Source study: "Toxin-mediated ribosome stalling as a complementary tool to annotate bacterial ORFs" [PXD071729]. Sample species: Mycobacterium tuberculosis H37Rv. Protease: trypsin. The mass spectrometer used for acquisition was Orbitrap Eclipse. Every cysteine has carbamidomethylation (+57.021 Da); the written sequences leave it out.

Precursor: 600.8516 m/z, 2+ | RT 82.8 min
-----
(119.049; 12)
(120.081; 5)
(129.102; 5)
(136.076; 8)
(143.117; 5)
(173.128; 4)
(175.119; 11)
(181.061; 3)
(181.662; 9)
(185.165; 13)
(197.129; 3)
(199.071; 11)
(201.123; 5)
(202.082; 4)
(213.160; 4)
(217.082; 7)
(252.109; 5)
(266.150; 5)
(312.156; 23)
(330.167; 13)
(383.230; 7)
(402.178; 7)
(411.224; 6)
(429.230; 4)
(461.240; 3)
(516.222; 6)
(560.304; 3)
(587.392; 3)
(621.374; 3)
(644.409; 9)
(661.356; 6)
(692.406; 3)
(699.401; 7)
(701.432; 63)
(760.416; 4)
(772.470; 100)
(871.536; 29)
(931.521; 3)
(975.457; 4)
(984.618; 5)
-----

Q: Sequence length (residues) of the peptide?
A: Residue count: 12.

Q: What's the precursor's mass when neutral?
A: A neutral mass of 1199.689 Da follows from (m/z − 1.00728) × 2.

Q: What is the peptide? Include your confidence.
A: ESLVAGGSLVLR
Match confidence: firm, 99%

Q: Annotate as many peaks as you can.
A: 173.128 internal SL-CO, 175.119 y1+, 185.165 internal LV-CO, 199.071 b2-H2O+, 201.123 internal SL, 202.082 internal GGS, 213.160 internal LV, 217.082 b2+, 312.156 b3-H2O+, 330.167 b3+, 411.224 b4-H2O+, 429.230 b4+, 587.392 y5+, 644.409 y6+, 701.432 y7+, 772.470 y8+, 871.536 y9+, 984.618 y10+

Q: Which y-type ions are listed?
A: y1, y5, y6, y7, y8, y9 and y10.